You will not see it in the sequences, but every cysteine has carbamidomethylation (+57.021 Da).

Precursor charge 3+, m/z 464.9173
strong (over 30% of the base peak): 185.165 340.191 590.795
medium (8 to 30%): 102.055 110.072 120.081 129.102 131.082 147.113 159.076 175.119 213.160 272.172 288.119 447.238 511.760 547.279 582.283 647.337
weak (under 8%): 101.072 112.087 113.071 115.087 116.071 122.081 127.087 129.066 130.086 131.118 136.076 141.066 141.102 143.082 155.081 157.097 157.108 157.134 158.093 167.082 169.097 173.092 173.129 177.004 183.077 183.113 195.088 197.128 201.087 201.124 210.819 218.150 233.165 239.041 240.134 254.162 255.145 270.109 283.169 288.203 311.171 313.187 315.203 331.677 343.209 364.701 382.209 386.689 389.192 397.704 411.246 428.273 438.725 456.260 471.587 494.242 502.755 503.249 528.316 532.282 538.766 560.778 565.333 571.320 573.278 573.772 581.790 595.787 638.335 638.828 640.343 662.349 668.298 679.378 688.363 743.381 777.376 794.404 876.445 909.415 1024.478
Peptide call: VLSAEVDNHRPR, very strong, 99%
Mods: none
Elemental formula: C58H97N21O19
Bond coverage: 11 of 11
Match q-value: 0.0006
Precursor neutral mass: 1391.730 Da
Stretches of unproven order: none
Assigned peaks: 590.795: y10++, 185.165: a2, 340.191: y5++, 272.172: y2, 647.337: y11++, 582.283: y10-NH3++, 175.119: y1, 213.160: b2, 447.238: y7++, 159.076: int. SA, 547.279: y9++, 131.082: int. SA-CO, 110.072: Imm-H, 511.760: y8++, 288.119: int. SAE, 102.055: Imm-E, 581.790: y10-H2O++, 331.677: y5-NH3++, 777.376: y6-NH3, 638.828: y11-NH3++, 112.087: Imm-R-NH3, 201.124: int. LS, 503.249: y8-NH3++, 662.349: y5-NH3, 201.087: int. AE, 283.169: y4++, 638.335: y11-H2O++, 157.108: y1-H2O, 438.725: y7-NH3++, 397.704: y6++, 679.378: y5, 538.766: y9-NH3++, 183.113: int. LS-H2O, 389.192: y6-NH3++, 183.077: int. AE-H2O, 565.333: y4, 411.246: y3-NH3, 158.093: y1-NH3, 173.129: int. LS-CO, 173.092: int. AE-CO, 255.145: y2-NH3, 502.755: y8-H2O++, 876.445: y7-NH3, 428.273: y3, 794.404: y6, 254.162: y2-H2O, 141.066: int. SA-H2O, 270.109: int. SAE-H2O

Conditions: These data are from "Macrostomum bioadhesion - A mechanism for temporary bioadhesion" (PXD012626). Sampled organism(s): Macrostomum lignano. Digestion protease: trypsin. The instrument in this experiment was Q Exactive; ions were fragmented by HCD.